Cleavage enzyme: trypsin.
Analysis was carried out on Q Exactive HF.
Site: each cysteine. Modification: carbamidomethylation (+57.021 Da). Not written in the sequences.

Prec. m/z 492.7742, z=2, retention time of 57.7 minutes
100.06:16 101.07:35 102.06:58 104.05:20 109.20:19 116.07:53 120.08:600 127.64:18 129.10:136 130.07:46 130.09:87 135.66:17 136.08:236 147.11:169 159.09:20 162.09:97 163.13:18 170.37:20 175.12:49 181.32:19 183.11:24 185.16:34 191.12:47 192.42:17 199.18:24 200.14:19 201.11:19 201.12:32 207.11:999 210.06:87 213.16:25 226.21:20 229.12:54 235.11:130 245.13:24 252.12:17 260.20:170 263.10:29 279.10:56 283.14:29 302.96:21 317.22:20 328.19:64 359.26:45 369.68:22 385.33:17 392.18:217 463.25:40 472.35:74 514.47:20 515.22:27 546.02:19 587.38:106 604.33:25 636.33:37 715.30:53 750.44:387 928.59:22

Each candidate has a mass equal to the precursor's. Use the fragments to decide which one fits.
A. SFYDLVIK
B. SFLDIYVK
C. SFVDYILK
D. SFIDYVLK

It is A, SFYDLVIK. Matched ions (b and y): 7 for A, 3 for B, 4 for C and 5 for D.

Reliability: 99%
Annotated peaks: {"120.08": "immonium F", "129.10": "y1-H2O", "130.09": "y1-NH3", "136.08": "immonium Y", "147.11": "y1", "185.16": "int LV-CO", "201.12": "int DL-CO", "207.11": "a2", "213.16": "int LV", "229.12": "int DL", "235.11": "b2", "260.20": "y2", "279.10": "int YD", "328.19": "int DLV", "359.26": "y3", "392.18": "int YDL", "472.35": "y4", "587.38": "y5", "750.44": "y6"}